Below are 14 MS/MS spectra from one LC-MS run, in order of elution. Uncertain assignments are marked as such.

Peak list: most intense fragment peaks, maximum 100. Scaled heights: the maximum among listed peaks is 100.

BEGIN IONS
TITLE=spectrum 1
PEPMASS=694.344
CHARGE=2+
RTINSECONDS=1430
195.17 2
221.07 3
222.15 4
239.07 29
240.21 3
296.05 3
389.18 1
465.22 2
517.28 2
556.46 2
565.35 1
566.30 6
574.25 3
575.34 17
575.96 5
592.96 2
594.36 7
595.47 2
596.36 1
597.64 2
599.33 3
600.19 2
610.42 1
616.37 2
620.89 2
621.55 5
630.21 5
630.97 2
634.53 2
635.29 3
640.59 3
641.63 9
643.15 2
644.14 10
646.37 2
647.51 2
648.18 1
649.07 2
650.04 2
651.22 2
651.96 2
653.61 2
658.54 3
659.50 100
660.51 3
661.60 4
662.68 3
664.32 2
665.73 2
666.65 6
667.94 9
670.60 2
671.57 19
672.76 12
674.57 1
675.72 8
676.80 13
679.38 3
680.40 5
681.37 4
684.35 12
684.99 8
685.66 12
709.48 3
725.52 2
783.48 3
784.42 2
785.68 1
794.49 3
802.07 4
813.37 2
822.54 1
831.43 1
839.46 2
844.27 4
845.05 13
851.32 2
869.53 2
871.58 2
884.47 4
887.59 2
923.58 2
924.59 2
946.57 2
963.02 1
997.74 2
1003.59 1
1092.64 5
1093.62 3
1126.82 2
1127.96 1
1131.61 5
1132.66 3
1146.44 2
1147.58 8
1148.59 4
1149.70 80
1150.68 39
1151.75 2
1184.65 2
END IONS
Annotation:
- b2-H2O, 221.07
- b2, 239.07
- b4, 465.22
- b5, 566.30
- y9(2+), 575.34
- y4, 594.36
- y4 13C, 595.47
- y10(2+), 644.14
- b6, 679.38
- p-H2O(2+), 685.66
- y5, 709.48
- b7, 794.49
- y7, 923.58
- y7 13C, 924.59
- y9-H2O, 1131.61
- y9, 1149.70
- y9 13C, 1150.68
Plausible peptides: {"THPETLDK(+57.02)FDK": "60%", "THPETLDKFD(+57.02)K": "5%", "THPETLDKFDK(+57.02)": "5%"}
These differ only in where the modification sits.

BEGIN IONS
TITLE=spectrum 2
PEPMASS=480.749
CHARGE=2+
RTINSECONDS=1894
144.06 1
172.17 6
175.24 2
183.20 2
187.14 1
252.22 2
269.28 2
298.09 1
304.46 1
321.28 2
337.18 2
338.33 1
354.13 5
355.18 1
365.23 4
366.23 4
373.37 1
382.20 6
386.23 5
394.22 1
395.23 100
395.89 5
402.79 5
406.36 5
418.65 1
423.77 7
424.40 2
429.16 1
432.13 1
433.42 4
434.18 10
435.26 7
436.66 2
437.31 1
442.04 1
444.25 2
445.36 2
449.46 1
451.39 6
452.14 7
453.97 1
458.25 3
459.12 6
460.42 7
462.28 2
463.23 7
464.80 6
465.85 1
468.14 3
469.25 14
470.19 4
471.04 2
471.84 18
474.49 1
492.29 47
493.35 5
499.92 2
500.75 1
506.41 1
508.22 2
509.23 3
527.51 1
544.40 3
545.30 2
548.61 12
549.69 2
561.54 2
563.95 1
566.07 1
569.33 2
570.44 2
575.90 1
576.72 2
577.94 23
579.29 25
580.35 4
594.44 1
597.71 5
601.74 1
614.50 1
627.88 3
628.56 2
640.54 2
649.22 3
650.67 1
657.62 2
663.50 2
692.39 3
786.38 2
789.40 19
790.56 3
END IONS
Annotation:
- b2, 172.17
- b4, 382.20
- y7(2+), 395.23
- y8(2+), 423.77
- y3, 435.26
- b5, 469.25
- b5 13C, 470.19
- p-H2O(2+), 471.84
- y4, 492.29
- y4 13C, 493.35
- b6-H2O, 508.22
- y5, 579.29
- y5 13C, 580.35
- y6, 692.39
- y7, 789.40
- y7 13C, 790.56
Plausible peptides: {"(+57.02)-GGPLSGPYR": "70%"}

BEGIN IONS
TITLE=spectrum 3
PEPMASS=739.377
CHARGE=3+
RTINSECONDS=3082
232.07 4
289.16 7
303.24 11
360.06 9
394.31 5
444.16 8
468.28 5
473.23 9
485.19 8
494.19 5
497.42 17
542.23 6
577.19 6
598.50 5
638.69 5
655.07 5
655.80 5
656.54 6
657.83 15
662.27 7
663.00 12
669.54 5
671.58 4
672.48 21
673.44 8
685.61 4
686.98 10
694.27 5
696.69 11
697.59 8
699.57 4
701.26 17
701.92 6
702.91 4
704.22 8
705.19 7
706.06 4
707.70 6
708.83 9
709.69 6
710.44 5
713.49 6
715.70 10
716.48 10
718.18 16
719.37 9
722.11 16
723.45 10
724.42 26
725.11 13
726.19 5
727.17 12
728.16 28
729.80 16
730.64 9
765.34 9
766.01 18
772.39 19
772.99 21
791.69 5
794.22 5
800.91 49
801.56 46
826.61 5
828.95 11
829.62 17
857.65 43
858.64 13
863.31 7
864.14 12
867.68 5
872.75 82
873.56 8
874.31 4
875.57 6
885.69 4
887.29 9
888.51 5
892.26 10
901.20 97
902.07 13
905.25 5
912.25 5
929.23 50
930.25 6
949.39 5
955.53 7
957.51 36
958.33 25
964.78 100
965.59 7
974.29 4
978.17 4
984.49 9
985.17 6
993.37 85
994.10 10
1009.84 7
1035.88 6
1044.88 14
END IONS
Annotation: nothing assigned
Plausible peptides: unidentified

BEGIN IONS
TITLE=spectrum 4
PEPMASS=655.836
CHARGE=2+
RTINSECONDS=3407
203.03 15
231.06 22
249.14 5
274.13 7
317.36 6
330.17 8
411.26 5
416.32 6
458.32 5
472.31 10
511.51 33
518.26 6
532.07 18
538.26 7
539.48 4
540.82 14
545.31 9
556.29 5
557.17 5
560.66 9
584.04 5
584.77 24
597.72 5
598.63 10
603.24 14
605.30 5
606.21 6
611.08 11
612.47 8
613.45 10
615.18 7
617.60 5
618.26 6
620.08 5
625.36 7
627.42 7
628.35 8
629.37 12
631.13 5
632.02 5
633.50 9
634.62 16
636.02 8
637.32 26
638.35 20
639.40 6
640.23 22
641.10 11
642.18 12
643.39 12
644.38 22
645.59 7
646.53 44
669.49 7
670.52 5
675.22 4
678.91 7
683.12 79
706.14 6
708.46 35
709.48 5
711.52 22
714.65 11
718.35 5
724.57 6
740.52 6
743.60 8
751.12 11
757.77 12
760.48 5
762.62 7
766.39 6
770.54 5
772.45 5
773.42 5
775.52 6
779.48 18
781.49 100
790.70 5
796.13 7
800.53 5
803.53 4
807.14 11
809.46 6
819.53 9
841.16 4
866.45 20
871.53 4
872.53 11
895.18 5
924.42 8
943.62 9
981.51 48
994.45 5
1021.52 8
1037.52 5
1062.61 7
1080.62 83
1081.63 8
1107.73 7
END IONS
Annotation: nothing assigned
Plausible peptides: unknown

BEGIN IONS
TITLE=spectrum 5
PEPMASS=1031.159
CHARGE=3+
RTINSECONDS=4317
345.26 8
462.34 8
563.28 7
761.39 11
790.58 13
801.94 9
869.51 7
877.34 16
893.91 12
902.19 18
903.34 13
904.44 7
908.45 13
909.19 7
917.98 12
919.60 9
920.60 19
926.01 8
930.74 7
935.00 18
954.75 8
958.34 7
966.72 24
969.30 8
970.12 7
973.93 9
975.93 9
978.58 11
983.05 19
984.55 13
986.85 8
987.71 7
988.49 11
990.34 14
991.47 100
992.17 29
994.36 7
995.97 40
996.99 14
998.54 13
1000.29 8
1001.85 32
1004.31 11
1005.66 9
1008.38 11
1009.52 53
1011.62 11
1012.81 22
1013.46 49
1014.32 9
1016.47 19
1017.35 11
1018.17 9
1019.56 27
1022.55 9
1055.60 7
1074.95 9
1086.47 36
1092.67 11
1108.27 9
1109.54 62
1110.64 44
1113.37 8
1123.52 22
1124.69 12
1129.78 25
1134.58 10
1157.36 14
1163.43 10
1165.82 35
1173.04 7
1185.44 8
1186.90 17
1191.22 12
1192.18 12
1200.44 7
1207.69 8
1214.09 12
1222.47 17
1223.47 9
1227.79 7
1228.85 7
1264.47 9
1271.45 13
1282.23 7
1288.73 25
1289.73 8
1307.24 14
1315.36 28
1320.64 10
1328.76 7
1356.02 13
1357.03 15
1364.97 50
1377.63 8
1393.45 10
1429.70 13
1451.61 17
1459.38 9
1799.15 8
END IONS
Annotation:
- y3-H2O, 345.26
- y4, 462.34
- y7, 761.39
- y8, 908.45
- b8, 920.60
- b18-H2O(2+), 983.05
- b18(2+), 992.17
- y9, 1022.55
- y20(2+), 1086.47
- y10, 1109.54
- y10 13C, 1110.64
- b21(2+), 1165.82
- b22-H2O(2+), 1214.09
- y11, 1222.47
- y11 13C, 1223.47
- b12, 1288.73
- b12 13C, 1289.73
- y12-NH3, 1320.64
- b25(2+), 1364.97
- b26(2+), 1429.70
- b13, 1451.61
Plausible peptides: {"VITNQYNSPTGLYSSEN(+0.98)ISNFNNAVESK": "40%", "VITNQYNSPTGLYSSENISNFNNAVESK at M+1": "35%", "VITNQYNSPTGLYSSENISN(+0.98)FNNAVESK": "10%"}

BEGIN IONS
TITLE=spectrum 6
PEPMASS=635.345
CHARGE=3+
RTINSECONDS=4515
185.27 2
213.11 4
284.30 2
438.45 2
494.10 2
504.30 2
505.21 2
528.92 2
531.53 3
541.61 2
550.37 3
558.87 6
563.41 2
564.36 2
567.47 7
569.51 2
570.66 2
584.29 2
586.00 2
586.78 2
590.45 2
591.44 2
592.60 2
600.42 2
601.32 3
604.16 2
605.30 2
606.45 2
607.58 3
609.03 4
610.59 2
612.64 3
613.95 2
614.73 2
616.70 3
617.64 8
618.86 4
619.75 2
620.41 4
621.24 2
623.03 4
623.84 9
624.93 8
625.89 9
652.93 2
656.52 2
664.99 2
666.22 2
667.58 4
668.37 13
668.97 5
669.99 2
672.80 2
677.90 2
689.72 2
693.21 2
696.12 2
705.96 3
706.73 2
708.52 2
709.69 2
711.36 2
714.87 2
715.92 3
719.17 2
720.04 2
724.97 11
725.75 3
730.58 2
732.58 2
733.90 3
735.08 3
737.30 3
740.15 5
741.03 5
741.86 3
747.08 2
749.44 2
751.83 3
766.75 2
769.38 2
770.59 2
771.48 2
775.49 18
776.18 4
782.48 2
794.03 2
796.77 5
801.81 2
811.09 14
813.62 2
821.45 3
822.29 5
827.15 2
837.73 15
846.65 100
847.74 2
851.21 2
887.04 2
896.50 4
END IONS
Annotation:
- b2, 213.11
- y8(2+), 567.47
- b6, 569.51
- y4, 590.45
- y10(2+), 668.37
- y11(2+), 724.97
- y5, 737.30
- b8, 771.48
- y12(2+), 775.49
- y13(2+), 811.09
- y14-H2O(2+) or y14-NH3(2+), 837.73
- y14(2+), 846.65
Plausible peptides: {"IVAATLSDPE(+57.02)LFKEWK": "55%", "IVAATLSDPELFK(+57.02)EWK": "5%"}
These differ only in where the modification sits.

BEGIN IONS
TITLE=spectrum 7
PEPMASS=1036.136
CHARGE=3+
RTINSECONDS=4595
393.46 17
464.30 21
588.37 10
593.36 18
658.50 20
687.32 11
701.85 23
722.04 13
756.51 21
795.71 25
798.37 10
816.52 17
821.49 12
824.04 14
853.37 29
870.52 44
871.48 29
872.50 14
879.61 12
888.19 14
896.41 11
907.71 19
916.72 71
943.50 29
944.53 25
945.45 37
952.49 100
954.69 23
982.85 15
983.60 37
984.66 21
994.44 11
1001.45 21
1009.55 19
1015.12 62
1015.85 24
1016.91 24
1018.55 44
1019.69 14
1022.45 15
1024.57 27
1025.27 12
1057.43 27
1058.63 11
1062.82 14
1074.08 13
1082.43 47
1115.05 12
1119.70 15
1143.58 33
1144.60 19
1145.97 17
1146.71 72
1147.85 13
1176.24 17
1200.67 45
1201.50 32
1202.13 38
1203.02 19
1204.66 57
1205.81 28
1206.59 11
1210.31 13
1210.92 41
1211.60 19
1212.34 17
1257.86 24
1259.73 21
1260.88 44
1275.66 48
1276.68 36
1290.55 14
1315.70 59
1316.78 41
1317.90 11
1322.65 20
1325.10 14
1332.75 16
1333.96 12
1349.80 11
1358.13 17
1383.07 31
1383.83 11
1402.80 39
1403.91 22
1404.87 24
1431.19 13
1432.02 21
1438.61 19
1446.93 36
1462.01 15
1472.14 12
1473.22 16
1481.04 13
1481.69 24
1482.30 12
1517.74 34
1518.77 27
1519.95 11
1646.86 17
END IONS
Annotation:
- y3, 393.46
- y4, 464.30
- b5, 588.37
- y5, 593.36
- b6, 687.32
- y12(2+), 701.85
- b13-H2O(2+), 722.04
- y6, 756.51
- b14(2+), 795.71
- b7, 816.52
- y14(2+), 824.04
- y7, 870.52
- y7 13C, 871.48
- b16(2+), 896.41
- y16(2+), 916.72
- b18(2+), 982.85
- y8, 983.60
- y8 13C, 984.66
- b19(2+), 1062.82
- y19(2+), 1082.43
- y9, 1143.58
- y9 13C, 1144.60
- b21(2+), 1176.24
- y10, 1200.67
- y10 13C, 1201.50
- b10, 1204.66
- b10 13C, 1205.81
- y21(2+), 1210.92
- b22(2+), 1257.86
- b11, 1275.66
- b11 13C, 1276.68
- y11, 1315.70
- y11 13C, 1316.78
- b12, 1332.75
- y12, 1402.80
- y12 13C, 1403.91
- b25(2+), 1431.19
- y25(2+), 1446.93
- b26(2+), 1481.04
- y13, 1517.74
- y13 13C, 1518.77
- y14, 1646.86
Plausible peptides: {"LTEDEVEKLM(+15.99)AGQEDSN(+0.98)GC(+57.02)INYEAFVK": "95%"}
Modified residues: oxidation on M10, deamidation on N17 and carbamidomethylation on C19; Chemical formula: C131H204N32O51S2; Intensity explained: 48%; Taxon: Mus musculus

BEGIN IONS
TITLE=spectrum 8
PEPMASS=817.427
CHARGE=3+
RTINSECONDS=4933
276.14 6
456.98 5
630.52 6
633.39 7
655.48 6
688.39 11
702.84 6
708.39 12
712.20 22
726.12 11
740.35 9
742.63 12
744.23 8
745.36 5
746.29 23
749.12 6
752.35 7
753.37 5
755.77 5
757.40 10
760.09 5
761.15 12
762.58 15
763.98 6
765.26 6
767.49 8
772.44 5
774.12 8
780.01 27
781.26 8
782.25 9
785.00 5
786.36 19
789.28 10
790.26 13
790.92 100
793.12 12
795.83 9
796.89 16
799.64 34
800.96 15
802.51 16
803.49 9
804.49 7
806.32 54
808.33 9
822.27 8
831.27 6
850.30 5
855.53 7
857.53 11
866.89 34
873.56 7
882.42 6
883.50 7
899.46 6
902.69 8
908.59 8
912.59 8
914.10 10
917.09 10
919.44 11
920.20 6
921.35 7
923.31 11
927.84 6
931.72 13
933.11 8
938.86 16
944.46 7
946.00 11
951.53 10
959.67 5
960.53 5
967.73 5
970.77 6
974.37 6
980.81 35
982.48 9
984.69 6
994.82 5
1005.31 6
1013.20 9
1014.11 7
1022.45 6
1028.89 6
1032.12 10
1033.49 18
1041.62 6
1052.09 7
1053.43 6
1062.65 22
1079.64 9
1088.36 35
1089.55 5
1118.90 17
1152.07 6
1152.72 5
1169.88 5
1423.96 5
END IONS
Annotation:
- y2, 276.14
- y13(2+) or y5, 712.20
- b20(3+), 726.12
- y20(3+), 746.29
- b15-H2O(2+), 761.15
- y14(2+), 762.58
- b7-H2O, 772.44
- y21(3+), 780.01
- b7, 790.26
- y6, 799.64
- y16-H2O(2+), 857.53
- y16(2+), 866.89
- y7, 912.59
- y17-H2O(2+), 914.10
- y17(2+), 923.31
- b18(2+), 938.86
- y18(2+), 980.81
- b20(2+), 1088.36
- y20(2+), 1118.90
- b14, 1423.96
Plausible peptides: {"LTLYDIAHTPGVAADLSHIE(+57.02)TR": "40%", "LTLYDIAHTPGVAADLSH(+57.02)IETR": "25%"}
These differ only in where the modification sits.

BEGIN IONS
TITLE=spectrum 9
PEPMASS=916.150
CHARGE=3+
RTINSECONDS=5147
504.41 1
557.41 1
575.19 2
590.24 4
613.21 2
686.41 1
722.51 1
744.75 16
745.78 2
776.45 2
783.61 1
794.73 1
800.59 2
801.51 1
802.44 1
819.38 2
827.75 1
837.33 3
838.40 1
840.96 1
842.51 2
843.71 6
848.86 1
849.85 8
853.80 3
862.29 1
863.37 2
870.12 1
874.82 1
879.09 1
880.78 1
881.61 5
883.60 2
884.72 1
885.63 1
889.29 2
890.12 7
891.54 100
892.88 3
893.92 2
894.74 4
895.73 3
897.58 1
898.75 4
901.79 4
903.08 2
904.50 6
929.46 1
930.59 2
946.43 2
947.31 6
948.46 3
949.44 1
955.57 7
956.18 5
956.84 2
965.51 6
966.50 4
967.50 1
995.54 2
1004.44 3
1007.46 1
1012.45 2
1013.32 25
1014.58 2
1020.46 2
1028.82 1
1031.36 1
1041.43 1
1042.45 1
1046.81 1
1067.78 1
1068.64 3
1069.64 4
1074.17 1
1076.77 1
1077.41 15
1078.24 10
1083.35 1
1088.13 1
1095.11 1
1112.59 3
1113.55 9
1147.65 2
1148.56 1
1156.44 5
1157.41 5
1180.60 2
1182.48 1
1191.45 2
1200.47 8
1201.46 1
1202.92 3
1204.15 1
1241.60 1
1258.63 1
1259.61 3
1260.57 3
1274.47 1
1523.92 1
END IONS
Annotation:
- y13(2+), 744.75
- y22(3+), 800.59
- y23(3+), 849.85
- y16(2+), 891.54
- y17(2+), 956.18
- b9, 965.51
- b9 13C, 966.50
- y18(2+), 1013.32
- y19-H2O(2+), 1068.64
- y19(2+), 1077.41
- y20(2+), 1113.55
- b22(2+), 1202.92
Plausible peptides: {"SLFSSAENEPPVPLVGN(+0.98)WRPPQPVK": "85%"}
Modified residues: deamidation on N17; Chemical formula: C126H192N32O37; Intensity explained: 49%; Taxon: Mus musculus

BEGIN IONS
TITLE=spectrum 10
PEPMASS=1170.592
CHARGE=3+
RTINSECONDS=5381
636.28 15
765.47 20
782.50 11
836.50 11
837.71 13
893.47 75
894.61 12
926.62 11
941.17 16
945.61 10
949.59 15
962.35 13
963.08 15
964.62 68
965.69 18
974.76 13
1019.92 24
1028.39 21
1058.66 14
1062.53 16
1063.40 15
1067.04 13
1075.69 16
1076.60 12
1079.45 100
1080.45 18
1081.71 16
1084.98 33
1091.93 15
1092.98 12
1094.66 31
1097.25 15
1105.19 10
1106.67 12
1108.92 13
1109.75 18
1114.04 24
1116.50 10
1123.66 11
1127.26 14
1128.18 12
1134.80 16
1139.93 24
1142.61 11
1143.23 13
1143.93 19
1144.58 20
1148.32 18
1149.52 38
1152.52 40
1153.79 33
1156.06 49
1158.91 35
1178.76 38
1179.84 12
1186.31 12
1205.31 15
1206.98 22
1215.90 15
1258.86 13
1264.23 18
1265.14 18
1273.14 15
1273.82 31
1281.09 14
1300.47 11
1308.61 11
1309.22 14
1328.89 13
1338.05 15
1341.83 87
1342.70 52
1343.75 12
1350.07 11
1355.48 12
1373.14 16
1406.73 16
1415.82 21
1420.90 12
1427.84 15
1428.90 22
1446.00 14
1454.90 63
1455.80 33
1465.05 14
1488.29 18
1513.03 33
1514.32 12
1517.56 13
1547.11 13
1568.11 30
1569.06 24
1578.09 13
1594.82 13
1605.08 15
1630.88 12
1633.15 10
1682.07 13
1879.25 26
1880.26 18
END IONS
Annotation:
- y6, 765.47
- b7-H2O, 782.50
- y7, 836.50
- y8, 893.47
- y8 13C, 894.61
- y9, 964.62
- y9 13C, 965.69
- b18(2+), 1028.39
- b9-H2O, 1058.66
- y10, 1079.45
- y10 13C, 1080.45
- b19(2+), 1084.98
- y29(3+), 1094.66
- y11, 1178.76
- y11 13C, 1179.84
- b21(2+), 1215.90
- y12, 1341.83
- y12 13C, 1342.70
- y24(2+), 1355.48
- b25(2+), 1373.14
- b12-H2O, 1427.84
- b12, 1446.00
- y13, 1454.90
- y13 13C, 1455.80
- y27(2+), 1513.03
- y14, 1568.11
- y14 13C, 1569.06
- b14, 1630.88
- y17, 1879.25
- y17 13C, 1880.26
Plausible peptides: {"EVKQGEEFEQKIGQPTLLLYVDAGAETMTQR at M+1": "40%", "EVKQGEEFEQKIGQ(+0.98)PTLLLYVDAGAETMTQR": "25%", "EVKQGEEFEQ(+0.98)KIGQPTLLLYVDAGAETMTQR": "10%"}

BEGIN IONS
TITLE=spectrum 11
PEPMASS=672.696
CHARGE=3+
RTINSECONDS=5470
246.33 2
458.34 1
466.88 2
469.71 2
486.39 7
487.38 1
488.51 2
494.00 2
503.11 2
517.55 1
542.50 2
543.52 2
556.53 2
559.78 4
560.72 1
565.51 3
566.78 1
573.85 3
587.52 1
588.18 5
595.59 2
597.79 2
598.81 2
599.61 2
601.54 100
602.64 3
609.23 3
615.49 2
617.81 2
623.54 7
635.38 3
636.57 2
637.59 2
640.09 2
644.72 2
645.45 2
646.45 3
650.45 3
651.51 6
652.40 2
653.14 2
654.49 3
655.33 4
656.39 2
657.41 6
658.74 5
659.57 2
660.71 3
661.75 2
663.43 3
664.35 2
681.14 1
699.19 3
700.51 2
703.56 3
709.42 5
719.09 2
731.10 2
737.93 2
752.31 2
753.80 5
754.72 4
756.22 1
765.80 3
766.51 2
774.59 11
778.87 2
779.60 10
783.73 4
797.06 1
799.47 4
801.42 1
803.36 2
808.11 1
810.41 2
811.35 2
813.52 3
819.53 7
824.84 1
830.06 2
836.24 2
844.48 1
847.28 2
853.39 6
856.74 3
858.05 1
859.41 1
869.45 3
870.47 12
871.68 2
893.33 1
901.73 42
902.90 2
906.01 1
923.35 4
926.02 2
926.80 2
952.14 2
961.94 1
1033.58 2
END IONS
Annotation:
- y4, 486.39
- y4 13C, 487.38
- b9(2+), 573.85
- b5, 588.18
- y15(3+), 601.54
- y11(2+), 650.45
- b12(2+), 709.42
- y13(2+), 779.60
- y7, 799.47
- y8, 870.47
- y15(2+), 901.73
Plausible peptides: {"ITPFEEK(+57.02)MIAEAIPELK": "45%", "ITPFEEKM(+57.02)IAEAIPELK": "20%", "ITPFEE(+57.02)KMIAEAIPELK": "5%"}
These differ only in where the modification sits.

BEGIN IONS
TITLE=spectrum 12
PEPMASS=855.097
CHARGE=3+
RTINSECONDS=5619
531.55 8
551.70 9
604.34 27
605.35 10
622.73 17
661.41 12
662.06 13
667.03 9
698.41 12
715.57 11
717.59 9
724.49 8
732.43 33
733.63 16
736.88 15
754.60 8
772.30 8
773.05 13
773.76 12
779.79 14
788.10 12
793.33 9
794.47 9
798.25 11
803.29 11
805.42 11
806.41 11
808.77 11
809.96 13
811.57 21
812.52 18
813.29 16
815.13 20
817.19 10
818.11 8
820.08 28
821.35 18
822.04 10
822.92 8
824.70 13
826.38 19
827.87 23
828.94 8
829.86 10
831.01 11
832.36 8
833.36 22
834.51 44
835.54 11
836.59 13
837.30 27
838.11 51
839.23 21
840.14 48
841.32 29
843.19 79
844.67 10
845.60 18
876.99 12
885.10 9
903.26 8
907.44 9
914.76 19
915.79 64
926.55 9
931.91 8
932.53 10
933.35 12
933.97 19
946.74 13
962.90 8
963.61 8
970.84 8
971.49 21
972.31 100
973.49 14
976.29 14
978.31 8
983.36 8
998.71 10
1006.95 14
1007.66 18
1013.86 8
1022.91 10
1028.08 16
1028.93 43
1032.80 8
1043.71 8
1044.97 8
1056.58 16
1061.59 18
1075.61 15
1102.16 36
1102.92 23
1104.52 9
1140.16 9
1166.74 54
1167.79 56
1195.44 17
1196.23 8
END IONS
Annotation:
- y9(2+), 531.55
- y5, 604.34
- y5 13C, 605.35
- y11(2+), 661.41
- b5, 698.41
- y6, 732.43
- y6 13C, 733.63
- y14(2+), 820.08
- y7, 845.60
- y15(2+), 876.99
- y9, 1061.59
- y18(2+), 1075.61
- y19(2+), 1140.16
Plausible peptides: {"(+57.02)-LNEHFLNTTDFLDTIKSNLDR": "60%", "LNE(+57.02)HFLNTTDFLDTIKSNLDR": "5%"}
These differ only in where the modification sits.

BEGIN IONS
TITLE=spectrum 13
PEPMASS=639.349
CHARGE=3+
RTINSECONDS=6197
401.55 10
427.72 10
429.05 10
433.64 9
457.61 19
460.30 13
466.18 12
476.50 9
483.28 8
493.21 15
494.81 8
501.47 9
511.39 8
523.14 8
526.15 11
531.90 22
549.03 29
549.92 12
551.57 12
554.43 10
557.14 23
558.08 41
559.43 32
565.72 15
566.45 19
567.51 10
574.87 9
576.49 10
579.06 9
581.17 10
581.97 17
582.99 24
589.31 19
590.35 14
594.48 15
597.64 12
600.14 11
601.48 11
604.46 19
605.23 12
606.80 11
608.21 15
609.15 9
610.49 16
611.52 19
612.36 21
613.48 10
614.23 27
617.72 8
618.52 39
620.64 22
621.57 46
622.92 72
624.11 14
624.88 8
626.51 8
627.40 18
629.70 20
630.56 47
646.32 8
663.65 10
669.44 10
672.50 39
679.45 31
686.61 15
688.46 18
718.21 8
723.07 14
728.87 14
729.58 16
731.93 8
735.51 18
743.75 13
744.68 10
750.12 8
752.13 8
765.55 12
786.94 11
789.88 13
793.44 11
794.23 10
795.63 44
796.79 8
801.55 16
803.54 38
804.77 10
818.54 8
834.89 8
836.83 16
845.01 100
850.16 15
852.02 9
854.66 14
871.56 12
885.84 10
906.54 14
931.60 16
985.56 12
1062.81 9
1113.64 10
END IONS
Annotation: nothing assigned
Plausible peptides: none found

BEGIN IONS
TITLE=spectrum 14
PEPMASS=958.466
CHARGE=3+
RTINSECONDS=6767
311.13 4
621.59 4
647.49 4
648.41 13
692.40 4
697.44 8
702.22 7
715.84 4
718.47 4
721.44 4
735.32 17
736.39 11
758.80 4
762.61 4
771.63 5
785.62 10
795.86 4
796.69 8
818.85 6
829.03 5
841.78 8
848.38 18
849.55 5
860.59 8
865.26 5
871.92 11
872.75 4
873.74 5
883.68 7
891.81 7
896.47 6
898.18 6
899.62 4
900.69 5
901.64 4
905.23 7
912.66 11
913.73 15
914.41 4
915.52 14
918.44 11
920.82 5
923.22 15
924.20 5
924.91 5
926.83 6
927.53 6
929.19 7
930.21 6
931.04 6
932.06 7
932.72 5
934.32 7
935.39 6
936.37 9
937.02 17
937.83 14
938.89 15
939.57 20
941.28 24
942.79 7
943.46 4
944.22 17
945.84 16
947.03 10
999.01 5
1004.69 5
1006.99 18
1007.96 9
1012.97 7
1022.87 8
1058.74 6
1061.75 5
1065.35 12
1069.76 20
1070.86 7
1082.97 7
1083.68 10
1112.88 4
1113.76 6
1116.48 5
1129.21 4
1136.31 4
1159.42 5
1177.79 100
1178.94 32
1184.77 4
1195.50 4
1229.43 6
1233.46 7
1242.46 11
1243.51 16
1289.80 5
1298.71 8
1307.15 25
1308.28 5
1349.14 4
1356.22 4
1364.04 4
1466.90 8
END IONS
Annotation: nothing assigned
Plausible peptides: unknown

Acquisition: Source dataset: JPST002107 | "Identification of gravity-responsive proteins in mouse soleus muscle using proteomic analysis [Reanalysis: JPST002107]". Species of origin: Mus musculus. The digestion used trypsin. Peptides were fragmented with CID and the spectra were recorded on LTQ Orbitrap Elite. MS2 resolution: low (0.5 m/z tolerance).